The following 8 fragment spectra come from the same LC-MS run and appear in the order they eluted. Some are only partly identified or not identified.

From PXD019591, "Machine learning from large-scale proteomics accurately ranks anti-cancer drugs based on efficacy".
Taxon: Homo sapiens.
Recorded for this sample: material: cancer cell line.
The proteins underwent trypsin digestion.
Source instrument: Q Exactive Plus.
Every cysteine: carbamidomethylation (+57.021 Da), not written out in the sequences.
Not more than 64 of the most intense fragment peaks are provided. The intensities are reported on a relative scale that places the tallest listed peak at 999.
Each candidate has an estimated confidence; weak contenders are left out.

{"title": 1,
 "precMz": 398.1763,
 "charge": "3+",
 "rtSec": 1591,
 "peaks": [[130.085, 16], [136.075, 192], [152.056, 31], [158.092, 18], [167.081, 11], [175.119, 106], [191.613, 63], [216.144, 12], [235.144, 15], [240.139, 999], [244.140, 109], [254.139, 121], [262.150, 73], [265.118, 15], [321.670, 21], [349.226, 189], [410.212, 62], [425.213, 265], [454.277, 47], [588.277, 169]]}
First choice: RSPS[+79.9663]PYYSR [0.90] / RS[+79.9663]PSPYYSR [0.10]
Mods: phosphorylation on S4; Share of listed intensity explained: 44%; Neutral mass: 1191.507 Da
Matched peaks (first sequence):
425.213  y3
136.075  imm Y
588.277  y4
254.139  b5-H3PO4++
244.140  b2
175.119  y1
262.150  y2
410.212  b4-H3PO4
158.092  y1-NH3
216.144  a2

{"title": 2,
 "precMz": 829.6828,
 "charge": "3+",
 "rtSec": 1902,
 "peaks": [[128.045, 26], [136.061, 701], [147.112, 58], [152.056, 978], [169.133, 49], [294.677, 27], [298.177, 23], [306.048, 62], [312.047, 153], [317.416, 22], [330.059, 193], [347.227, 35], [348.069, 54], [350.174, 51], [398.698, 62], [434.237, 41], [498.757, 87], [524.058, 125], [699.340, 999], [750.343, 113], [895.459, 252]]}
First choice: RPTETNPVTSNS[+79.9663]DEECNETVK [0.45] / RPTETNPVTS[+79.9663]NSDEECNETVK [0.35] / RPTETNPVT[+79.9663]SNSDEECNETVK [0.05]
Taxon: Homo sapiens; Neutral mass: 2486.027 Da
Matched peaks (first sequence):
699.340  b6
895.459  b8
750.343  y6
498.757  b9++
398.698  b7++
147.112  y1
350.174  b6++
347.227  y3
298.177  int(PVT)

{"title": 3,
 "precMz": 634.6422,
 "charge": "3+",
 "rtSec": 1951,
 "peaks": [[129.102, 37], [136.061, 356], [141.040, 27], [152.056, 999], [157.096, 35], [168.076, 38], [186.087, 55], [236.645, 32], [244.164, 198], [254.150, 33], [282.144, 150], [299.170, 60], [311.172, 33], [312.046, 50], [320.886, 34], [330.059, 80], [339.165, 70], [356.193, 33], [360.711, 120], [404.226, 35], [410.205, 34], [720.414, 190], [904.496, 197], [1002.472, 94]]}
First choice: QGLGPASTTSPSPGPRS[+79.9663]PK [0.85]
Mods: phosphorylation on S17; Share of listed intensity explained: 44%; Taxon: Homo sapiens; Neutral mass: 1900.905 Da
Matched peaks:
244.164  y2
904.496  y9-H3PO4
720.414  y7-H3PO4
282.144  b3-NH3
360.711  y7-H3PO4++
1002.472  y9
339.165  b4-NH3
299.170  b3
186.087  b2
168.076  b2-H2O
129.102  y1-H2O
404.226  y8-H3PO4++
157.096  y3-H3PO4++
356.193  b4

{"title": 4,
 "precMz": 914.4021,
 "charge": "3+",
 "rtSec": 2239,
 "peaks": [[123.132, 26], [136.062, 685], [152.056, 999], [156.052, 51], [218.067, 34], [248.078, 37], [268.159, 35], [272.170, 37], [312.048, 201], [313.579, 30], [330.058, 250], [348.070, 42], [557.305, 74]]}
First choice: none found
Neutral mass: 2740.184 Da

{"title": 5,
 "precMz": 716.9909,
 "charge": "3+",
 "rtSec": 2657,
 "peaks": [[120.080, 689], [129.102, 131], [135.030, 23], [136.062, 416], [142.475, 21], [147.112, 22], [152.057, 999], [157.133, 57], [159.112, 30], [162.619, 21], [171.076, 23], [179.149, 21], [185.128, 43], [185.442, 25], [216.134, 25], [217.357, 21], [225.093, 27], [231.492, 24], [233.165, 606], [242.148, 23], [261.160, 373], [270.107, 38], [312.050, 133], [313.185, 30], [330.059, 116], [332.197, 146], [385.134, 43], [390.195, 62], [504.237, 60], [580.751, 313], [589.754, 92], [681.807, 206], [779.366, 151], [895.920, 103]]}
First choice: FLALQSKNS[+79.9663]DADFQNNEK [0.55] / FLALQS[+79.9663]KNSDADFQNNEK [0.35]
Taxon: Homo sapiens; Neutral mass: 2147.951 Da
Matched peaks (first sequence):
120.080  imm F
233.165  a2
261.160  b2
779.366  y6
332.197  b3
129.102  y1-H2O
895.920  y16-H3PO4++
390.195  y3
504.237  y4
157.133  int(LA-CO)
185.128  int(LA)
313.185  int(ALQ)
216.134  int(SK)
242.148  int(LQ)
147.112  y1

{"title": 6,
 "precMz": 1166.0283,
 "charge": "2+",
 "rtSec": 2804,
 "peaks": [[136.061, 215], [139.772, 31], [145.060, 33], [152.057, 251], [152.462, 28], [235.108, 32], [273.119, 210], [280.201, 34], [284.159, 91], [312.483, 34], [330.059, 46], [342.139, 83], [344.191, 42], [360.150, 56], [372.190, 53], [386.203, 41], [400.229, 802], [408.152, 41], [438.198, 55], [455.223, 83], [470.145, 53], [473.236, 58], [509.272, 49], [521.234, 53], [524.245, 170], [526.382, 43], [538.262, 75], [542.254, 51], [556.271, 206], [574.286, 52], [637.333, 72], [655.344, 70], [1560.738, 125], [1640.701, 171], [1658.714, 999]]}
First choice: SGQSLTVPESTYTS[+79.9663]IQGDPQR [0.45] / SGQSLTVPESTYT[+79.9663]SIQGDPQR [0.15] / SGQSLTVPES[+79.9663]TYTSIQGDPQR [0.10] / SGQSLTVPEST[+79.9663]YTSIQGDPQR [0.10]
Neutral mass: 2330.042 Da
Matched peaks (first sequence):
1658.714  y14
400.229  y3
273.119  b3
556.271  b6-H2O
1640.701  y14-H2O
1560.738  y14-H3PO4
455.223  b5-H2O
342.139  b4-H2O
655.344  b7-H2O
473.236  b5
360.150  b4
574.286  b6
386.203  int(GQSL)
145.060  b2

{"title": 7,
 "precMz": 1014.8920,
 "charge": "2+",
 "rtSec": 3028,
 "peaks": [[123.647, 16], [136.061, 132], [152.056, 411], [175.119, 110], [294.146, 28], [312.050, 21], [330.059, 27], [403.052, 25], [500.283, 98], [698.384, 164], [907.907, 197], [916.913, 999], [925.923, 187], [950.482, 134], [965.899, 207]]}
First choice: MS[+79.9663]CFSRPSMS[+79.9663]PTPLDR [0.20] / MSCFS[+79.9663]RPSMS[+79.9663]PTPLDR [0.15] / MSCFSRPS[+79.9663]MS[+79.9663]PTPLDR [0.15]
Neutral mass: 2027.769 Da
Matched peaks (first sequence):
965.899  precursor-H3PO4++
698.384  y6
175.119  y1
500.283  y4

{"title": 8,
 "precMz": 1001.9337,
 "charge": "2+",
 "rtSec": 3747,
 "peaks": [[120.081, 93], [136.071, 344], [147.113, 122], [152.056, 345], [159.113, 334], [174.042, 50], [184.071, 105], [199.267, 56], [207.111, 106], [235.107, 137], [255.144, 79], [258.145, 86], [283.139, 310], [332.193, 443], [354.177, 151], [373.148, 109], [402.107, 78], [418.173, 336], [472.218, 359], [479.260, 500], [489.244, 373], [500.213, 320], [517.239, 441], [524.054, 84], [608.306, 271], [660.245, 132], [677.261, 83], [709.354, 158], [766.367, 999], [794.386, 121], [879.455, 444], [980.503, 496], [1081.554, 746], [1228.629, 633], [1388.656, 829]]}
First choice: YAS[+79.9663]NVCFTTLGTEFGQK [0.99]
Mods: phosphorylation on S3; Share of listed intensity explained: 67%; Taxon: Homo sapiens; Neutral mass: 2001.853 Da
Matched peaks:
766.367  y7
1388.656  y12
1081.554  y10
1228.629  y11
479.260  y4
980.503  y9
879.455  y8
332.193  y3
517.239  b5-H3PO4
418.173  b4-H3PO4
608.306  y5
709.354  y6
235.107  b2
147.113  y1
207.111  a2
120.081  imm F
258.145  y2-NH3
402.107  b3